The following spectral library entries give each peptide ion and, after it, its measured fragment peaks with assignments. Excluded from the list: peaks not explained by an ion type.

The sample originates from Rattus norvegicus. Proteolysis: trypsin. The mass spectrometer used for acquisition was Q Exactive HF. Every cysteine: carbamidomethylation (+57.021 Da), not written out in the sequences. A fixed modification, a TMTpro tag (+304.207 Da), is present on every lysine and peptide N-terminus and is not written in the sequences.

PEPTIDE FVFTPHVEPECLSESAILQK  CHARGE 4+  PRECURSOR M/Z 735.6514
110.071 35 immonium H
120.081 42 immonium F
199.071 76 internal SE-H2O
217.082 50 internal SE
242.150 37 internal LQ
305.214 66 whole tag
387.133 86 internal PEC
451.320 613 y1
452.283 54 b1
500.217 41 internal PECL
551.351 80 b2
561.370 59 y2-H2O
562.351 304 y2-NH3
579.379 642 y2
692.463 607 y3
698.420 93 b3
781.461 36 b4-H2O
799.467 290 b4
805.546 122 y4
1005.583 61 a6
1033.579 290 b6
1104.654 57 a7
1132.647 278 b7
1233.698 46 a8
1261.690 999 b8
1358.745 53 b9
1459.790 56 a10
1487.786 756 b10
1619.820 196 a11
1629.800 70 b11-H2O
1647.815 979 b11
1732.905 158 a12
1760.899 588 b12
1829.921 401 b13-H2O
1847.931 347 b13
1948.978 38 a14
1958.964 150 b14-H2O
1976.974 214 b14
2045.996 582 b15-H2O
2064.006 221 b15
2107.045 63 a16
2117.033 370 b16-H2O
2135.044 192 b16
Probability: 0.99